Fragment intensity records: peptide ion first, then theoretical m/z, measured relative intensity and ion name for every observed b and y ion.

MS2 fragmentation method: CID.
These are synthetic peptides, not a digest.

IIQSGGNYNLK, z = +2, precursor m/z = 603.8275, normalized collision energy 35
227.1754 17 b2
260.1969 4 y2
326.1767 1 y5++
354.6874 1 y6++
355.2340 23 b3
374.2398 7 y3
383.1981 1 y7++
442.2660 11 b4
490.7434 100 y9++
499.2875 6 b5
537.3031 7 y4
547.2855 12 y10++
556.3090 2 b6
651.3461 4 y5
670.3519 2 b7
708.3675 20 y6
765.3890 33 y7
833.4152 3 b8
852.4210 68 y8
947.4581 4 b9
980.4796 52 y9
1060.5422 6 b10
1093.5636 1 y10

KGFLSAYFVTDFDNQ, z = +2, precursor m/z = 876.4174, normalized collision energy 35
261.1194 1 y2
333.1921 1 b3
376.1463 6 y3
384.2080 1 b7++
446.2762 6 b4
507.2764 3 b9++
523.2147 8 y4
533.3082 4 b5
604.3453 19 b6
615.3137 2 b11++
638.2416 9 y5
688.8479 4 b12++
739.2893 39 y6
746.3614 7 b13++
767.4086 49 b7
803.3828 23 b14++
838.3577 17 y7
914.4771 40 b8
985.4261 25 y8
1013.5455 100 b9
1114.5931 38 b10
1148.4895 12 y9
1219.5266 3 y10
1229.6201 28 b11
1306.5586 4 y11
1376.6885 28 b12
1419.6427 2 y12
1491.7155 14 b13
1566.7111 1 y13
1605.7584 7 b14
1623.7325 1 y14

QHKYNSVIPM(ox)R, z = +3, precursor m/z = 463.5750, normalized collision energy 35
175.1190 3 y1
197.6135 1 b3++
210.1072 11 y3++
266.6492 9 y4++
279.1452 1 b4++
316.1834 1 y5++
322.1544 1 y2
336.1666 1 b5++
359.6995 1 y6++
379.6826 1 b6++
394.2197 1 b3
419.2071 100 y3
429.2169 7 b7++
485.7589 12 b8++
498.2526 1 y8++
532.2912 58 y4
534.2853 2 b9++
557.2831 28 b4
562.3000 8 y9++
630.8295 6 y10++
631.3596 11 y5
718.3916 6 y6
758.3580 2 b6
857.4265 1 b7
970.5105 1 b8

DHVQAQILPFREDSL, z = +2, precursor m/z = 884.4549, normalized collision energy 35
253.0931 4 b2
334.1609 3 y3
352.1616 11 b3
432.2165 1 y7++
453.2456 1 b8++
463.2035 1 y4
480.2201 6 b4
545.3006 1 y9++
551.2573 10 b5
575.3062 1 b10++
609.3299 1 y10++
619.3046 7 y5
653.3568 3 b11++
679.3158 15 b6
708.8777 2 y12++
717.8781 6 b12++
758.4119 4 y13++
766.3730 7 y6
775.3915 21 b13++
792.3999 36 b7
818.9075 23 b14++
826.9414 14 y14++
863.4258 100 y7
905.4839 52 b8
976.5098 43 y8
1002.5367 1 b9
1089.5939 17 y9
1149.6051 4 b10
1217.6525 16 y10
1288.6896 17 y11
1305.7062 2 b11
1416.7482 17 y12
1434.7488 1 b12
1515.8165 11 y13
1549.7758 1 b13
1636.8077 1 b14

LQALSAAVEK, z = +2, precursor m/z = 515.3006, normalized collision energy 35
242.1499 60 b2
259.1526 1 y5++
276.1554 3 y2
302.6687 1 y6++
313.1870 29 b3
359.2107 1 y7++
375.2238 3 y3
426.2711 11 b4
446.2609 6 y4
458.7585 7 y9++
513.3031 1 b5
517.2980 2 y5
584.3402 2 b6
604.3301 40 y6
655.3774 2 b7
717.4141 42 y7
754.4457 2 b8
788.4512 100 y8
883.4883 2 b9
916.5098 2 y9

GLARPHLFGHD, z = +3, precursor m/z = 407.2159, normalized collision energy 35
134.0448 2 y1
136.0555 1 y2++
171.1128 4 b2
199.6292 1 b4++
238.1004 1 y4++
242.1499 1 b3
248.1555 1 b5++
271.1037 3 y2
294.6425 6 y5++
316.6850 21 b6++
328.1252 5 y3
363.1719 24 y6++
373.2270 16 b7++
398.2510 10 b4
411.6983 1 y7++
446.7612 2 b8++
475.1936 22 y4
475.2720 22 b9++
489.7488 4 y8++
495.3038 1 b5
525.2674 100 y9++
543.8014 12 b10++
581.8094 1 y10++
588.2776 10 y5
632.3627 11 b6
725.3365 1 y6
745.4468 1 b7
822.3893 3 y7
892.5152 1 b8
949.5366 1 b9

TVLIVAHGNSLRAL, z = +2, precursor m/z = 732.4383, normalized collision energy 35
314.2074 23 b3
359.2401 6 y3
396.2423 1 b8++
427.2915 14 b4
434.2434 12 y8++
453.2638 2 b9++
469.7620 8 y9++
472.3242 6 y4
519.2961 16 y10++
526.3599 8 b5
553.3218 1 b11++
559.3562 10 y5
575.8382 24 y11++
597.3970 6 b6
631.3724 36 b12++
632.3802 58 y12++
666.8909 25 b13++
673.3992 14 y6
681.9144 3 y13++
734.4559 1 b7
791.4774 7 b8
867.4796 96 y8
905.5203 6 b9
938.5167 100 y9
992.5524 3 b10
1037.5851 69 y10
1105.6365 3 b11
1150.6691 14 y11
1261.7375 1 b12
1263.7532 8 y12
1332.7747 1 b13

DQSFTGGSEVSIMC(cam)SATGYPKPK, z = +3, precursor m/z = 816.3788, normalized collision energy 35
235.1603 1 y4++
244.0928 8 b2
244.1656 8 y2
331.1248 3 b3
345.2027 1 y6++
372.2605 1 y3
431.2451 1 y8++
469.3133 2 y4
478.1932 1 b4
554.7764 1 y10++
579.2409 4 b5
620.2966 1 y11++
632.3766 1 y5
636.2624 1 b6
676.8387 1 y12++
689.3981 1 y6
693.2839 1 b7
720.3547 3 y13++
769.8889 2 y14++
780.3159 3 b8
790.4457 4 y7
834.4102 4 y15++
861.4828 1 y8
877.9262 6 y16++
909.3585 1 b9
934.9477 68 y18++
948.5149 2 y9
985.4715 100 y19++
1059.0057 89 y20++
1108.5455 2 y10
1208.5430 1 b12
1239.5861 1 y11
1339.5835 1 b13
1352.6702 1 y12
1439.7021 1 y13
1586.6461 1 b15
1868.8881 1 y18

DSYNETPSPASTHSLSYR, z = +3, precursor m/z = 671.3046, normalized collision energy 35
203.0663 1 b2
213.1108 1 y3++
313.1689 1 y5++
338.1823 1 y2
366.1296 3 b3
381.6983 1 y6++
425.2143 1 y3
432.2221 1 y7++
475.7382 1 y8++
480.1725 4 b4
538.2984 1 y4
559.7831 5 y10++
609.2151 16 b5
625.3304 1 y5
651.8255 100 y12++
694.2917 1 b13++
702.3493 79 y13++
710.2628 12 b6
766.8706 24 y14++
794.3497 1 b15++
807.3156 1 b7
823.8921 39 y15++
894.3476 1 b8
905.4238 6 y16++
1021.5061 1 y9
1062.4375 1 b10
1118.5588 1 y10
1302.6437 1 y12

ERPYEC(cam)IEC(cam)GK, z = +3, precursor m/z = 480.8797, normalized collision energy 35
147.1128 2 y1
182.5861 1 y3++
192.1055 1 b3++
204.1343 4 y2
247.1074 5 y4++
286.1510 3 b2
303.6494 15 y5++
338.1585 15 b5++
364.1649 16 y3
383.6648 36 y6++
418.1738 31 b6++
448.1860 8 y7++
474.7158 44 b7++
493.2075 100 y4
529.7177 4 y8++
539.2371 11 b8++
546.2671 5 b4
578.2441 13 y9++
606.2916 56 y5
619.2524 3 b9++
647.7632 1 b10++
656.2947 2 y10++
675.3097 12 b5
766.3222 21 y6
835.3403 6 b6
895.3648 1 y7
948.4244 1 b7
1155.4810 1 y9

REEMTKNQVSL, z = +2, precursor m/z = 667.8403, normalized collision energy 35
219.1339 3 y2
286.1510 12 b2
318.2024 6 y3
324.1445 1 b5++
344.7030 1 y6++
388.1920 2 b6++
395.2269 1 y7++
415.1936 29 b3
445.2134 15 b7++
446.2609 7 y4
509.2427 15 b8++
525.2684 1 y9++
546.2341 69 b4
558.7770 100 b9++
560.3038 10 y5
589.7897 3 y10++
602.2930 54 b10++
647.2817 98 b5
688.3988 9 y6
775.3767 67 b6
789.4465 7 y7
889.4196 18 b7
920.4870 9 y8
1017.4782 15 b8
1049.5295 2 y9
1116.5466 4 b9
1178.5721 2 y10

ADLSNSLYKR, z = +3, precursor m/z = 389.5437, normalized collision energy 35
152.1106 1 y2++
175.1190 3 y1
187.0713 19 b2
290.1843 1 y4++
300.1554 5 b3
303.2139 1 y2
333.7003 4 y5++
390.7218 5 y6++
434.2378 54 y7++
466.2773 3 y3
490.7798 100 y8++
496.7560 1 b9++
501.2303 6 b5
548.2933 18 y9++
579.3613 1 y4
588.2624 1 b6
666.3933 1 y5
864.4098 1 b8
867.4683 1 y7

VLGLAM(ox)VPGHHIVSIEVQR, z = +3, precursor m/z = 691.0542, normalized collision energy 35
213.1598 4 b2
266.1479 1 y4++
270.1812 6 b3
303.1775 1 y2
322.6899 1 y5++
366.2060 1 y6++
383.2653 3 b4
402.2459 4 y3
454.3024 3 b5
472.2822 1 y8++
496.2733 1 b10++
531.2885 3 y4
540.8116 5 y9++
564.8028 5 b11++
601.3378 8 b6
609.3411 7 y10++
621.3448 15 b12++
637.8518 2 y11++
644.3726 3 y5
670.8790 8 b13++
686.3782 1 y12++
700.4062 4 b7
714.3950 1 b14++
731.4046 10 y6
735.9124 14 y13++
770.9371 1 b15++
797.4590 1 b8
809.4301 26 y14++
830.4730 18 y7
835.4584 4 b16++
844.9487 59 y15++
854.4804 1 b9
884.9926 2 b17++
901.4907 7 y16++
930.0015 100 y17++
943.5571 5 y8
949.0219 1 b18++
986.5435 4 y18++
991.5394 1 b10
1080.6160 2 y9
1128.5983 1 b11
1217.6749 1 y10
1241.6824 1 b12
1274.6964 1 y11
1340.7507 1 b13
1371.7491 1 y12
1470.8176 1 y13

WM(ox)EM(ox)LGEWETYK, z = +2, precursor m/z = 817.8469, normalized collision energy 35
310.1761 9 y2
334.1220 18 b2
411.2238 24 y3
428.1978 1 y6++
456.7085 1 y7++
463.1646 8 b3
513.2505 1 y8++
540.2664 26 y4
610.2000 11 b4
651.2896 2 y10++
723.2841 22 b5
724.8073 17 y11++
726.3457 49 y5
780.3055 7 b6
855.3883 14 y6
909.3481 17 b7
912.4098 96 y7
1025.4939 38 y8
1095.4274 10 b8
1172.5293 26 y9
1224.4700 11 b9
1301.5718 100 y10
1325.5177 6 b10
1448.6072 7 y11
1488.5811 9 b11